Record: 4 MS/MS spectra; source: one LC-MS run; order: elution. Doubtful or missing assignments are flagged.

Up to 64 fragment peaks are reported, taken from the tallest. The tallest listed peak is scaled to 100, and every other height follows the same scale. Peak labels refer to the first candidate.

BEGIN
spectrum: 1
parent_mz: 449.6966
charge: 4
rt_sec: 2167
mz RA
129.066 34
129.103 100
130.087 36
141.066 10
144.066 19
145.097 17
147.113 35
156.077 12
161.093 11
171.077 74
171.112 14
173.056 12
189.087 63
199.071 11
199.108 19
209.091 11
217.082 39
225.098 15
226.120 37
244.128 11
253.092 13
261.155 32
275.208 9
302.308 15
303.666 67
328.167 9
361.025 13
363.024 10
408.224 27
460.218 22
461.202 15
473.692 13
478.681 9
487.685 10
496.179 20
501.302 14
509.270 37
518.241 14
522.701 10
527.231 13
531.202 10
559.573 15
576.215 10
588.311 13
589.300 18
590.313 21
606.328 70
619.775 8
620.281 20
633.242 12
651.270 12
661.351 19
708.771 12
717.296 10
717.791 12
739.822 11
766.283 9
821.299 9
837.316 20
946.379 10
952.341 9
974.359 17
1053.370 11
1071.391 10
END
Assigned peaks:
147.113,y1
261.155,y2
408.224,y3
509.270,y4
606.328,y5
303.666,y5++
619.775,y10++
739.822,y12++
527.231,y13+++
217.082,b2
1053.370,b9
129.103,y1-H2O
130.087,y1-NH3
244.128,y2-NH3
588.311,y5-H2O
589.300,y5-NH3
199.071,b2-H2O
189.087,a2
460.218,PTFN internal
496.179,HDQD internal
Proposed peptides:
1. TDTSH[+15.9949]HDQDHPTFNK: 45%
2. TDTSHH[+15.9949]DQDHPTFNK: 15%
3. TDTSHHDQDH[+15.9949]PTFNK: 10%
Observed mass: 1794.757 Da

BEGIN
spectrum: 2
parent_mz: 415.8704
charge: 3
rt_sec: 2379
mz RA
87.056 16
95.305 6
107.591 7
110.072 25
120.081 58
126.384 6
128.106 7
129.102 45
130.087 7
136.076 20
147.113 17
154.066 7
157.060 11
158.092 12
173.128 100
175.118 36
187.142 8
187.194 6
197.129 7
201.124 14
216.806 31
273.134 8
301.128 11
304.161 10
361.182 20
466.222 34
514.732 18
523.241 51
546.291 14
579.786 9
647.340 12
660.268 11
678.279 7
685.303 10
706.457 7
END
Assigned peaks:
175.118,y1
304.161,y2
361.182,y3
678.279,y5
466.222,y7++
523.241,y8++
579.786,y9++
201.124,b2
158.092,y1-NH3
660.268,y5-H2O
514.732,y8-NH3++
173.128,a2
87.056,imm(N)
Proposed peptides:
1. SLNPRW[+15.9949]DGER: 70%
Observed mass: 1244.589 Da

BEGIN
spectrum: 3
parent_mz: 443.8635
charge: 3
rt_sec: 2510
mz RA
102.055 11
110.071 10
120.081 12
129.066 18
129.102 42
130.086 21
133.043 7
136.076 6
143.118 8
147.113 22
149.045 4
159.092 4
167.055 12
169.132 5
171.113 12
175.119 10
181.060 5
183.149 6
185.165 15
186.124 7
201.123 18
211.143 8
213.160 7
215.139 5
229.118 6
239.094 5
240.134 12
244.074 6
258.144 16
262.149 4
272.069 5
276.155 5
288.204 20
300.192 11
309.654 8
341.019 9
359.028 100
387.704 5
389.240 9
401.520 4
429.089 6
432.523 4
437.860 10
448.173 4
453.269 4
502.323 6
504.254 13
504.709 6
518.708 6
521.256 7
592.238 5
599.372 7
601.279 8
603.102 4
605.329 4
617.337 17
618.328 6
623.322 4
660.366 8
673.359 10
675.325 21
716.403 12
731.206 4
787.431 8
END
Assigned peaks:
147.113,y1
276.155,y2
389.240,y3
502.323,y4
599.372,y5
300.192,y5++
731.206,b5
592.238,b9++
129.102,y1-H2O
130.086,y1-NH3
258.144,y2-H2O
518.708,b8-H2O++
437.860,precursor-H2O+++
102.055,imm(E)
133.043,imm(C(cam))
Proposed peptides:
1. EC[+57.0215]C[+57.0215]EKPLLEK with an aluminium ion in place of three protons (+23.958 Da) (unlocalised): 90%
Observed mass: 1328.569 Da

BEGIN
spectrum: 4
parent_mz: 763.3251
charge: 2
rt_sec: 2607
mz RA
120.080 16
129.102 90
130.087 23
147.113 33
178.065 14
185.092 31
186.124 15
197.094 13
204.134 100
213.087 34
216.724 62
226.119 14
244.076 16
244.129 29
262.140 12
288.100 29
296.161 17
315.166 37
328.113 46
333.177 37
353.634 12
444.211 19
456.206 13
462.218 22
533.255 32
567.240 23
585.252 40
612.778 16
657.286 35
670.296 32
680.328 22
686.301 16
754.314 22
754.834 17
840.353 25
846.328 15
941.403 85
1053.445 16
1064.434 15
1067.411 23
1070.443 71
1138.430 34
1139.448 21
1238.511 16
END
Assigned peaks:
147.113,y1
204.134,y2
333.177,y3
462.218,y4
533.255,y5
680.328,y6
840.353,y7
941.403,y8
1070.443,y9
657.286,y11++
213.087,b2
328.113,b3
456.206,b4
585.252,b5
686.301,b6
846.328,b7
1064.434,b9
129.102,y1-H2O
130.087,y1-NH3
186.124,y2-H2O
315.166,y3-H2O
444.211,y4-H2O
567.240,b5-H2O
185.092,a2
754.314,precursor-H2O++
244.129,DK internal
120.080,imm(F)
Proposed peptides:
1. [+26.0157]-ADDKETC[+57.0215]FAEEGK: 90%
Precursor error: -3.0 ppm
Observed mass: 1524.636 Da

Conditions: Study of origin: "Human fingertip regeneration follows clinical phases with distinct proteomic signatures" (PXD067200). Source species: Homo sapiens. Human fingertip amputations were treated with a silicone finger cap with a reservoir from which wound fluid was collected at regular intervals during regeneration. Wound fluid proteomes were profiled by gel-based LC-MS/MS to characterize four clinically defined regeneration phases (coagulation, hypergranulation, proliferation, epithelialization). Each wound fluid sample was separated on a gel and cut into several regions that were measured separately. Recorded for this sample: material: wound fluid; clinical group: fingertip amputation wound; treatment: silicone finger cap. Digestion protease: trypsin. Spectrometer: Q Exactive HF.